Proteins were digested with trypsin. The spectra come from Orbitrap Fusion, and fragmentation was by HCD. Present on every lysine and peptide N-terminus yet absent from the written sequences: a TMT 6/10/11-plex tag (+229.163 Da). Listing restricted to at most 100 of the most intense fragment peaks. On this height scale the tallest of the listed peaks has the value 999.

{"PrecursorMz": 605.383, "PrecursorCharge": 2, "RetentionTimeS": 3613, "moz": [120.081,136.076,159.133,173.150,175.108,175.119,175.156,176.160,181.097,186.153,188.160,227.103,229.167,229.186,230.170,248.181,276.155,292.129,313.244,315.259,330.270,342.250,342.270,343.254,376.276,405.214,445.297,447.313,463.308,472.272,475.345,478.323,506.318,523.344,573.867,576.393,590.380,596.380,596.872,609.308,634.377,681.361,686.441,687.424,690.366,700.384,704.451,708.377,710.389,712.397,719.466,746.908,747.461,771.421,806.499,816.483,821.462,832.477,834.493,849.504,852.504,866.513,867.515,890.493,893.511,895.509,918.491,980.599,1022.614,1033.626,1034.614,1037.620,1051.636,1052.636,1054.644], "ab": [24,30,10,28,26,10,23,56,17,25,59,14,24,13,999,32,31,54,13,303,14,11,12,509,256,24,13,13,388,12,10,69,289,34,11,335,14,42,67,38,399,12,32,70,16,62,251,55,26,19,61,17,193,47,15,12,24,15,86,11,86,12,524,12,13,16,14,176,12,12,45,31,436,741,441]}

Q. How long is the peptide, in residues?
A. A total of 7 residues.

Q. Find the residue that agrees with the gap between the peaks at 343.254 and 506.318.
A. The peaks are 163.064 apart, matching tyrosine (Y) with residue mass 163.063.

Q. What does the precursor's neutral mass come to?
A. Evaluating 2 × (m/z − 1.00728) gives 1208.751 Da.

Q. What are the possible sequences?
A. LYAGISK (confidence 95%)

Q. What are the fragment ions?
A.
mz,ion
136.076,immonium Y
230.170,cleaved tag
292.129,int. YAG
315.259,a(1)+
343.254,b(1)+
376.276,y(1)+
405.214,int. YAGI
445.297,y(2)-H2O+
463.308,y(2)+
478.323,a(2)+
506.318,b(2)+
576.393,y(3)+
596.380,p-H2O++
596.872,p-NH3++
634.377,b(4)+
686.441,y(5)-H2O+
687.424,y(5)-NH3+
704.451,y(5)+
719.466,a(5)+
747.461,b(5)+
806.499,a(6)+
816.483,b(6)-H2O+
834.493,b(6)+
849.504,y(6)-H2O+
867.515,y(6)+

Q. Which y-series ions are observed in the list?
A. y1, y2, y3, y5 and y6.

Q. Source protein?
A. Juvenile hormone binding protein 15 (Jhbp15, Q9VDF6), residues 166 to 172 (other genes whose proteins hold it: 2).